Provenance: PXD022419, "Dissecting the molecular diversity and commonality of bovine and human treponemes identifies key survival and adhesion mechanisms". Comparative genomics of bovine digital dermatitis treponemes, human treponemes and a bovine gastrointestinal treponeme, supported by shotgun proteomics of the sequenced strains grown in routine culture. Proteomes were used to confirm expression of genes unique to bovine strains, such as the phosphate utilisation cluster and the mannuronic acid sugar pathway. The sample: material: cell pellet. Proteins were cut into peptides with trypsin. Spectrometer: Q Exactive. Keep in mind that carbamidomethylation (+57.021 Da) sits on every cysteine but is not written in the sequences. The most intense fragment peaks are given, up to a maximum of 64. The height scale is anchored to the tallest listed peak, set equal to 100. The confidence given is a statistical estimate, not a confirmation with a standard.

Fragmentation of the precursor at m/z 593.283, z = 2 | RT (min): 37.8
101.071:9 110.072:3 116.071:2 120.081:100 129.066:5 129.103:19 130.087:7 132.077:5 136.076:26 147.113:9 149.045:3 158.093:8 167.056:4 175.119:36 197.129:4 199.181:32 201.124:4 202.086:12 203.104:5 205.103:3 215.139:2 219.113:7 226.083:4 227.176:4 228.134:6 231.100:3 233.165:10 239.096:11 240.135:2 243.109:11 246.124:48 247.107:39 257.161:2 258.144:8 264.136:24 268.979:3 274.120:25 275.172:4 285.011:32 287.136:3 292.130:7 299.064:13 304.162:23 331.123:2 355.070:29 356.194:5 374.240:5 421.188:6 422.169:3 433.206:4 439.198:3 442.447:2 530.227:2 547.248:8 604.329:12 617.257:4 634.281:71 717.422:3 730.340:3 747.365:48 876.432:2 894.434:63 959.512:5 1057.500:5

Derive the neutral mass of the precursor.
Computed: 1184.551 Da. Method: (m/z − 1.00728) × 2.

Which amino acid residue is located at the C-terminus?
R (arginine).

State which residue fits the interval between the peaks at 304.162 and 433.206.
The distance between the peaks is 129.044, which fits the residue mass of glutamate (E), 129.043.

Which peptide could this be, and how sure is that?
QYFLSNEER (confidence 99%)

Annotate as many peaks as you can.
101.071	a1
120.081	F immonium
136.076	Y immonium
158.093	y1-NH3
175.119	y1
201.124	int(LS)
264.136	a2
274.120	b2-H2O
287.136	y2-NH3
292.130	b2
304.162	y2
331.123	int(SNE)
421.188	b3-H2O
422.169	b3-NH3
433.206	y3
439.198	b3
530.227	y4-NH3
547.248	y4
617.257	y5-NH3
634.281	y5
730.340	y6-NH3
747.365	y6
876.432	y7-H2O
894.434	y7
1057.500	y8

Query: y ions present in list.
y1, y2, y3, y4, y5, y6, y7 and y8.

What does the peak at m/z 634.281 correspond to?
It is y5 at m/z 634.281: the last 5 residues (SNEER), charge 1+.

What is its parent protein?
Phosphopantetheine adenylyltransferase (coaD, A0A0B7GTR9, Treponema phagedenis), residues 42 to 50.

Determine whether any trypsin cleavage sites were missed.
Zero.